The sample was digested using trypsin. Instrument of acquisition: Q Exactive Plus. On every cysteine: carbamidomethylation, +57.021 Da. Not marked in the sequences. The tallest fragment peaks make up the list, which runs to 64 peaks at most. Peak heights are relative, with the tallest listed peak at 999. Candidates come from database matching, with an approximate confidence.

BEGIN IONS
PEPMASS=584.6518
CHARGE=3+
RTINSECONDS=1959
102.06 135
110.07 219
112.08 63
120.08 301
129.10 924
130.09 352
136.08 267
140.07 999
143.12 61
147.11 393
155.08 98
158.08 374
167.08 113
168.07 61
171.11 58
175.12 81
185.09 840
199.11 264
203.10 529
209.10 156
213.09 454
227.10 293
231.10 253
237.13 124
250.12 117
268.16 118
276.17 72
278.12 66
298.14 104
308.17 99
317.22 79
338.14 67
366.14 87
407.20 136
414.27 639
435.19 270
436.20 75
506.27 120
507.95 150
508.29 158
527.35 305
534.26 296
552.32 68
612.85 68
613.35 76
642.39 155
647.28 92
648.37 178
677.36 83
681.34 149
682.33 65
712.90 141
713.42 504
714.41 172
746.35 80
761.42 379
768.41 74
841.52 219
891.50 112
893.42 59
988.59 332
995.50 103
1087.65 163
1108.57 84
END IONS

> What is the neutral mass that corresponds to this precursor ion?
It is 1750.934 Da, since (m/z − 1.00728) × 3 gives that value.

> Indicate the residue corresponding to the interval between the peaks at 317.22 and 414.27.
The two peaks differ by 97.05; this matches proline (P), residue mass 97.05.

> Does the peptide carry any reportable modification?
Modifications to report: none.

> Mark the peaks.
a1 at 102.06 | H immonium at 110.07 | F immonium at 120.08 | y1-18 at 129.10 | y1-17 at 130.09 | int(GL-28) at 143.12 | y1 at 147.11 | int(PG) at 155.08 | int(GL) at 171.11 | int(TP) at 199.11 | a2 at 203.10 | int(AH) at 209.10 | b2-18 at 213.09 | int(PE) at 227.10 | b2 at 231.10 | int(HV) at 237.13 | int(LPG) at 268.16 | int(FK) at 276.17 | int(PEA) at 298.14 | int(AHV) at 308.17 | y3 at 317.22 | int(EAH) at 338.14 | y4 at 414.27 | y14(3+) at 507.95 | y14(3+) M+1 at 508.29 | y5 at 527.35 | int(PEAHV) at 534.26 | y11(2+) at 612.85 | y11(2+) M+1 at 613.35 | y6 at 642.39 | b6-18 at 647.28 | y12(2+) at 648.37 | y13(2+) at 712.90 | y7 at 713.42 | b7-18 at 746.35 | y14(2+) at 761.42 | y8 at 841.52 | b8-18 at 893.42 | y9 at 988.59 | y10 at 1087.65

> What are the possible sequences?
ETPEAHVFKADLPGLK
Match probability: 99%